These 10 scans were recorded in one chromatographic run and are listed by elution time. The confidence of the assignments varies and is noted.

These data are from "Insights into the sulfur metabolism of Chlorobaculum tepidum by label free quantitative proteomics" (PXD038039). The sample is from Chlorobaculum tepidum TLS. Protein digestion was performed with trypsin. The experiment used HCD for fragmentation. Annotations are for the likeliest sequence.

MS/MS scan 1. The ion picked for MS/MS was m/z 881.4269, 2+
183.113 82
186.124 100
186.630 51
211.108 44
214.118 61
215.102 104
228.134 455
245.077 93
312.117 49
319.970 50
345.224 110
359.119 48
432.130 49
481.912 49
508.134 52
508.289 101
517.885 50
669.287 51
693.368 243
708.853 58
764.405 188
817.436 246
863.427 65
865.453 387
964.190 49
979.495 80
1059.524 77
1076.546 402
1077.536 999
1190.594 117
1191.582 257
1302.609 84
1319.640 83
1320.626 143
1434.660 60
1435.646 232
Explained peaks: 345.224 = y3 +GIR; 508.289 = y4 +Y; 693.368 = y6 +GQ; 764.405 = y7 +A; 865.453 = y8 +T; 979.495 = y9 +N; 1076.546 = y10 +P; 1191.582 = y11 +N[+0.9840]; 1320.626 = y12 +E; 1435.646 = y13 +D; 228.134 = b2 +LN; 1059.524 = y10-17; 1302.609 = y12-18; 211.108 = b2-17; 186.124 = int NV-28; 214.118 = int NV; 215.102 = int VD; 245.077 = int DE
Proposed peptide: LNVDEN[+0.9840]PNTAGQYGIR
Certainty: probable, 85%
Next best: LNVDENPN[+0.9840]TAGQYGIR (unlikely, 10%)
Theoretical neutral mass: 1760.8329 Da
Precursor mass error: +3.6 ppm
Species: Chlorobaculum tepidum

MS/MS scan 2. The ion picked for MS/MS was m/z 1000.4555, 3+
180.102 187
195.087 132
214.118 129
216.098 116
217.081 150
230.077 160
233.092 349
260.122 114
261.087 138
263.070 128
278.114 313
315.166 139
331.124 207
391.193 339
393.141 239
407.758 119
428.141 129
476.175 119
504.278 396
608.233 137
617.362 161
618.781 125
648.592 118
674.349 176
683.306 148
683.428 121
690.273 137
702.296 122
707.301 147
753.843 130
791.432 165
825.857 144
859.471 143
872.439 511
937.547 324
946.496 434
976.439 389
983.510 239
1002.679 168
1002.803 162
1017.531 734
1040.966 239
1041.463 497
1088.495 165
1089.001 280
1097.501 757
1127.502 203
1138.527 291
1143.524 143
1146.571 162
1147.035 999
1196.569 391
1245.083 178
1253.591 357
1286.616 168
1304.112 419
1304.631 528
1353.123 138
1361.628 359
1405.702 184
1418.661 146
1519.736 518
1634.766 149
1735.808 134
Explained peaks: 391.193 = y3 +SER; 504.278 = y4 +L; 617.362 = y5 +I; 859.471 = y7 +NQ; 946.496 = y8 +S; 1017.531 = y9 +A; 1146.571 = y10 +E; 1304.631 = y12 +GT; 1405.702 = y13 +T; 1519.736 = y14 +N; 1634.766 = y15 +D; 1735.808 = y16 +T; 1040.966 = y19(2+) +E[+21.9819]GH; 1097.501 = y20(2+) +I; 1147.035 = y21(2+) +V; 1196.569 = y22(2+) +V; 1253.591 = y23(2+) +N; 1304.112 = y24(2+) +T; 1361.628 = y25(2+) +D; 1418.661 = y26(2+) +N; 278.114 = b2 +YN; 393.141 = b3 +D; 608.233 = b5 +TN; 707.301 = b6 +V; 1127.502 = b10; 683.306 = b12(2+) +HT; 1088.495 = y20-18(2+); 1089.001 = y20-17(2+); 1138.527 = y21-17(2+); 1245.083 = y23-17(2+); 1353.123 = y25-17(2+); 261.087 = b2-17; 476.175 = b4-18; 690.273 = b6-17; 195.087 = int GH; 214.118 = int NV; 216.098 = int TN; 217.081 = int DT; 230.077 = int ND; 260.122 = int TGT; 315.166 = int TNV; 331.124 = int NDT; 1041.463 = y19(2+) iso1
Proposed peptide: YNDTNVVIEGHTDNTGTEASNQILSER plus a sodium ion in place of a proton (+21.982 Da), site not determined
Certainty: probable, 90%
Species: Chlorobaculum tepidum

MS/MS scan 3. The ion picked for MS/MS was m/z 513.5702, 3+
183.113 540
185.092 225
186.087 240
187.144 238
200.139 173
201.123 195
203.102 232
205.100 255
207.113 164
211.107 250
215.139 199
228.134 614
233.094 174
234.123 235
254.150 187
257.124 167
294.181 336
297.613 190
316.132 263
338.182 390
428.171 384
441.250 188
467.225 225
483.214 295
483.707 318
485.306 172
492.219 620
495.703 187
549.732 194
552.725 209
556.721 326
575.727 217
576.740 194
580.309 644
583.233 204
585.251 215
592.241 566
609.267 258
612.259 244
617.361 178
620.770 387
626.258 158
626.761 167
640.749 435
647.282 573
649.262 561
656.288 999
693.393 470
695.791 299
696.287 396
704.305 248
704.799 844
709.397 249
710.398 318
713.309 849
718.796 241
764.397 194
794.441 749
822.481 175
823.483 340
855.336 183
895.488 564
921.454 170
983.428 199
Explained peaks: -
Proposed peptide: no reliable match

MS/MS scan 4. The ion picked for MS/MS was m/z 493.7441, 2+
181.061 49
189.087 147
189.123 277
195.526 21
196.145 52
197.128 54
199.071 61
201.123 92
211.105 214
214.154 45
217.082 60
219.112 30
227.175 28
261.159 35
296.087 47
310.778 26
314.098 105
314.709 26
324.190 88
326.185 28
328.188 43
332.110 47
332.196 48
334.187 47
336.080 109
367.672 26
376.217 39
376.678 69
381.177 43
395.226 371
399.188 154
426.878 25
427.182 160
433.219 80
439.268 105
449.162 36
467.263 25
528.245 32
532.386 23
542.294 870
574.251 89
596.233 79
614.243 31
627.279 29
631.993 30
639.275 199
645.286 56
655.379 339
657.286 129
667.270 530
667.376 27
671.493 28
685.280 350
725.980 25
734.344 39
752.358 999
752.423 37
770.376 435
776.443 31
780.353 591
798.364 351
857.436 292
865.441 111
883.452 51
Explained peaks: -
Proposed peptide: unassigned

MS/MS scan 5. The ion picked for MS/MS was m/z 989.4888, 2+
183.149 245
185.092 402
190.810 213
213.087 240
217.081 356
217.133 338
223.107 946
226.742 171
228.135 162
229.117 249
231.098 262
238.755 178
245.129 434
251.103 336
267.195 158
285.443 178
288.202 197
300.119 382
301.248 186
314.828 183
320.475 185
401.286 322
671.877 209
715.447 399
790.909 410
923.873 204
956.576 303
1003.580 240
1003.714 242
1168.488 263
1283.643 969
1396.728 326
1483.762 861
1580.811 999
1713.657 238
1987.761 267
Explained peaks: 288.202 = y2 +IR; 401.286 = y3 +L; 956.576 = y8; 1283.643 = y11 +D[-18.0106]DD; 1396.728 = y12 +I; 1483.762 = y13 +S; 1580.811 = y14 +P; 790.909 = y14(2+); 251.103 = b2 +SY; 223.107 = a2; 185.092 = int PS; 217.133 = int FP-28; 245.129 = int FP
Proposed peptide: SYFPSID[-18.0106]DDELEAILIR
Certainty: unlikely, 30%
Next best: SYFPSIDD[-18.0106]DELEAILIR (unlikely, 30%); SYFPSIDDD[-18.0106]ELEAILIR (unlikely, 25%)
Species: Chlorobaculum tepidum

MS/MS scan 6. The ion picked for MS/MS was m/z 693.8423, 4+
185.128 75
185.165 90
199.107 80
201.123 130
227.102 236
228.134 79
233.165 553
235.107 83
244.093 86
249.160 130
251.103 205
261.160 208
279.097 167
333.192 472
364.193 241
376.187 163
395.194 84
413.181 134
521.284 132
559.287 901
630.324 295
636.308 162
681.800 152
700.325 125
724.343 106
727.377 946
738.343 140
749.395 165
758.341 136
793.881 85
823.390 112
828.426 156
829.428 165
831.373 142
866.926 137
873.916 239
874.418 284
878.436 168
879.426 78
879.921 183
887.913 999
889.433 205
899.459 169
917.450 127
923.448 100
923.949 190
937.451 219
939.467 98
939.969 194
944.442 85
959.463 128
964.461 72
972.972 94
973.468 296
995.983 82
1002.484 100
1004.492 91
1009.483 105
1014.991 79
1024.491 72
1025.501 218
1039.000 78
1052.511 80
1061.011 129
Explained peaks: 333.192 = y2 +WK; 559.287 = y4 +PE; 630.324 = y5 +A; 727.377 = y6 +P; 364.193 = y6(2+); 828.426 = y7 +T; 899.459 = y8 +A; 939.467 = y18(2+); 1061.011 = y20(2+) +NE; 261.160 = b2 +LF; 376.187 = b3 +D; 233.165 = a2; 395.194 = int PAPE; 413.181 = int PEW; 829.428 = y7 iso1; 939.969 = y18(2+) iso1
Proposed peptide: LFDYINETGSLALIGEVATPAPEWK + a calcium ion in place of two protons (+37.947 Da) (site open)
Certainty: possible, 40%

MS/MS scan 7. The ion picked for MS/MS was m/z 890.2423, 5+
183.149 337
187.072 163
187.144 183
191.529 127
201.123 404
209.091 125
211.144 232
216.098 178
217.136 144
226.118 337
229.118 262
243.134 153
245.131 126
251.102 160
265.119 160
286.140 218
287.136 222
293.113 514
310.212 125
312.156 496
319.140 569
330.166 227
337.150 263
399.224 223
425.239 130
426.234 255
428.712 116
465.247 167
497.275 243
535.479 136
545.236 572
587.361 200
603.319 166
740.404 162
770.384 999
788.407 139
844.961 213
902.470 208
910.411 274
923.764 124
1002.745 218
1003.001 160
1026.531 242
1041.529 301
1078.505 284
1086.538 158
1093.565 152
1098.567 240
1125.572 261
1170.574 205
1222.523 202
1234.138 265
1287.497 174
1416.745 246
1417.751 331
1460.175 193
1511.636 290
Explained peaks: 319.140 = y2 +HY; 545.236 = y4 +PE; 770.384 = y6 +PK; 1125.572 = y19(2+); 399.224 = b4; 740.404 = b7 +MPI; 1026.531 = b10 +SQA; 1093.565 = y19-64(2+); 286.140 = int GVE; 287.136 = int SQA; 426.234 = int PISQ; 465.247 = int PAPQA; 497.275 = int PISQA
Proposed peptide: LGVEMPISQAVYEMLYENKPAPQAILELM[+15.9949]ERDPKPEHY picked at isotope +2
Certainty: possible, 40%
Next best: LGVEMPISQAVYEMLYEN[+0.9840]KPAPQAILELM[+15.9949]ERDPKPEHY picked at isotope +1 (unlikely, 15%)

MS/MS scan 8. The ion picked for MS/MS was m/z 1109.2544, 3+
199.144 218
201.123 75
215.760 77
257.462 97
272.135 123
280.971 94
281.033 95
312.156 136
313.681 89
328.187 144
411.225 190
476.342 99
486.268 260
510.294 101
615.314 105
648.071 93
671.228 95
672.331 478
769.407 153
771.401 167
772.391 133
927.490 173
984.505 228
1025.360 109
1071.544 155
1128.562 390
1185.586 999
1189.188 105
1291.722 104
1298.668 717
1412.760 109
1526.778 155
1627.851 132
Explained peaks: 272.135 = y2 +D[-18.0106]R; 486.268 = y4 +TI; 615.314 = y5 +E; 672.331 = y6 +G; 771.401 = y7 +V; 927.490 = y9 +GV; 984.505 = y10 +G; 1071.544 = y11 +S; 1128.562 = y12 +G; 1185.586 = y13 +G; 1298.668 = y14 +L; 199.144 = b2 +VV; 328.187 = b3 +E; 411.225 = b4-18; 510.294 = b5-18; 769.407 = b8-18; 201.123 = int TV; 312.156 = int TID[-18.0106]
Proposed peptide: VVETVTGTVGSLIDASGITNILGGSGGVVGETID[-18.0106]R
Certainty: unlikely, 35%

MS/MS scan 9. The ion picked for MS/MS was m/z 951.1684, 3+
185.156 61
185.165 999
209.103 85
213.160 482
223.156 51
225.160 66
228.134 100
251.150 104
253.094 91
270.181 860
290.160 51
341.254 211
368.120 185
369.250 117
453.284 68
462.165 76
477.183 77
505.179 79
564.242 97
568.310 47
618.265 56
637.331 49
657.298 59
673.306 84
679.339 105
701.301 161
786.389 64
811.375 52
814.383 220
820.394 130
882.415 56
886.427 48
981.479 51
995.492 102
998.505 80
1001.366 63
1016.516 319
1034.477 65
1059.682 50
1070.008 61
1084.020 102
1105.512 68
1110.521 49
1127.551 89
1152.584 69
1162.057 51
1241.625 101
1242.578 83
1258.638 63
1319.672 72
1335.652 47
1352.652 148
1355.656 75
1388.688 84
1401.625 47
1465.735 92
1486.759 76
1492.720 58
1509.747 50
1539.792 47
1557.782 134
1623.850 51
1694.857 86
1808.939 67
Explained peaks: 453.284 = y4; 568.310 = y5 +D; 820.394 = y7 +HD; 1016.516 = y9 +PV; 1258.638 = y11 +EL; 1486.759 = y13 +VE; 1557.782 = y14 +A; 1694.857 = y15 +H; 1127.551 = y20(2+); 213.160 = b2 +VI; 270.181 = b3 +G; 369.250 = b4 +V; 998.505 = y9-18; 1539.792 = y14-18; 185.165 = a2; 341.254 = a4; 209.103 = int HA; 223.156 = int LH-28; 228.134 = int LN; 251.150 = int LH; 253.094 = int HD; 368.120 = int HDD; 462.165 = int NMTD; 505.179 = int HDDH; 564.242 = int PVHDD; 701.301 = int PVHDDH
Proposed peptide: VIGVLNMTDVLHAVEELPVHDDHIAL picked at isotope +2
Certainty: likely, 75%
Next best: VIGVLN[+0.9840]MTDVLHAVEELPVHDDHIAL picked at isotope +1 (unlikely, 15%)
Species: Chlorobaculum tepidum

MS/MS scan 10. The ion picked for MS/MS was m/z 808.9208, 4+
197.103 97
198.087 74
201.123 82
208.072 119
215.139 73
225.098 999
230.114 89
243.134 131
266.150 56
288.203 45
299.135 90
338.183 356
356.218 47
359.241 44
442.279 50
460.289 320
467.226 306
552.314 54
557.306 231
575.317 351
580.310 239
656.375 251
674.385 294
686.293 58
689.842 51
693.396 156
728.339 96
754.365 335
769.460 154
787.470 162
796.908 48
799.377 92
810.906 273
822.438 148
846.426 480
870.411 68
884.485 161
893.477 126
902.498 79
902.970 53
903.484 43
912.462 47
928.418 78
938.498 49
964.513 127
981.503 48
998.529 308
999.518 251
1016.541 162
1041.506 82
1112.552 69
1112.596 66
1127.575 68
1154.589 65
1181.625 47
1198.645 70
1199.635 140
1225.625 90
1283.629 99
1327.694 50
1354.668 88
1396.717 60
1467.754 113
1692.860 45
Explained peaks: 288.203 = y2 +LR; 359.241 = y3 +A; 460.289 = y4 +T; 575.317 = y5 +D; 674.385 = y6 +V; 787.470 = y7 +L; 902.498 = y8 +D; 999.518 = y9 +N[-17.0265]; 1112.596 = y10 +I; 1199.635 = y11 +S; 1327.694 = y12 +Q; 225.098 = b2 +SH; 338.183 = b3 +I; 467.226 = b4 +E; 580.310 = b5 +L; 693.396 = b6 +L; 822.438 = b7 +E; 893.477 = b8 +A; 964.513 = b9 +A; 1127.575 = b10 +Y; 689.842 = b12(2+) +NH; 754.365 = b13(2+) +E; 810.906 = b14(2+) +L; 846.426 = b15(2+) +A; 902.970 = b16(2+) +I; 442.279 = y4-18; 557.306 = y5-18; 656.375 = y6-18; 769.460 = y7-18; 884.485 = y8-18; 981.503 = y9-18; 1181.625 = y11-18; 197.103 = a2; 552.314 = a5; 201.123 = int SI; 215.139 = int IT; 230.114 = int TQ; 243.134 = int IE; 356.218 = int IEL
Proposed peptide: SHIELLEAAYNHELAITQSIN[-17.0265]DLVDTALR
Certainty: likely, 65%